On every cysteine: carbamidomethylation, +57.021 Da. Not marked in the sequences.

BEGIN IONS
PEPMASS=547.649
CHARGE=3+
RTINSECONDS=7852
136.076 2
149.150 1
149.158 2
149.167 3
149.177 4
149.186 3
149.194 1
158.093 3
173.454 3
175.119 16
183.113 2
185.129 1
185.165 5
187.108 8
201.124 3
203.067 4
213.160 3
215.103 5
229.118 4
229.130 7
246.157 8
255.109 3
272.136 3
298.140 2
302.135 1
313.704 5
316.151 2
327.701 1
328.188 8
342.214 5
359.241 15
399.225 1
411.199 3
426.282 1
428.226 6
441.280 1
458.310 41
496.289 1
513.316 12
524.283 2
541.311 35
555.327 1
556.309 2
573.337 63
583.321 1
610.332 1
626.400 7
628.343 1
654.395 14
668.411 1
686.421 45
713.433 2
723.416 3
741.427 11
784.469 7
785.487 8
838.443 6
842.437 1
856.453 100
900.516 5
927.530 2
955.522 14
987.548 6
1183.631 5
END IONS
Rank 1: DRVGILSDVLDVIAR
Posterior probability: 99%
Matched intensity: 93%; Bond coverage: 12 of 14; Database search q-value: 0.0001; Protein: UPF0735 ACT domain-containing protein FN1487 (FN1487, Q8RDM5); Residues: 83-97; Residues the ladder does not order: D1-R2, V3-G4
Interpreted peaks: 158.093 -> y1-NH3 | 175.119 -> y1 | 183.113 -> int(LS-H2O) | 185.129 -> int(IA) | 185.165 -> int(VL-CO) | 187.108 -> int(DV-CO) | 201.124 -> int(LS) | 203.067 -> int(SD) | 213.160 -> int(VL) | 215.103 -> int(DV) | 229.118 -> int(LD) | 229.130 -> y2-NH3 | 246.157 -> y2 | 255.109 -> b2-NH3 | 272.136 -> b2 | 298.140 -> int(LSD-H2O) | 302.135 -> int(SDV) | 316.151 -> int(LSD) | 327.701 -> b6++ | 328.188 -> int(DVL) | 342.214 -> y3-NH3 | 359.241 -> y3 | 399.225 -> int(DVIA) | 411.199 -> b4-NH3 | 426.282 -> int(RVGI) | 428.226 -> b4 | 441.280 -> y4-NH3 | 458.310 -> y4 | 513.316 -> a5 | 524.283 -> b5-NH3 | 541.311 -> b5 | 555.327 -> y5-H2O | 556.309 -> y5-NH3 | 573.337 -> y5 | 583.321 -> b11-H2O++ | 626.400 -> a6 | 654.395 -> b6 | 668.411 -> y6-H2O | 686.421 -> y6 | 713.433 -> a7 | 723.416 -> b7-H2O | 741.427 -> b7 | 785.487 -> y7 | 838.443 -> b8-H2O | 856.453 -> b8 | 900.516 -> y8 | 927.530 -> a9 | 955.522 -> b9 | 987.548 -> y9 | 1183.631 -> b11

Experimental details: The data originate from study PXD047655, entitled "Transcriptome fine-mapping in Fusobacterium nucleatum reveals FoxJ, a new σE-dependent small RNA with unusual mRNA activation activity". Derived from Fusobacterium nucleatum subsp. nucleatum ATCC 23726. Sample conditions: strain: ATCC 23726; material: cells; genome: NZ_CP028109.1. For digestion, trypsin was used. The measurements used Orbitrap Fusion as the mass spectrometer and HCD for fragmentation.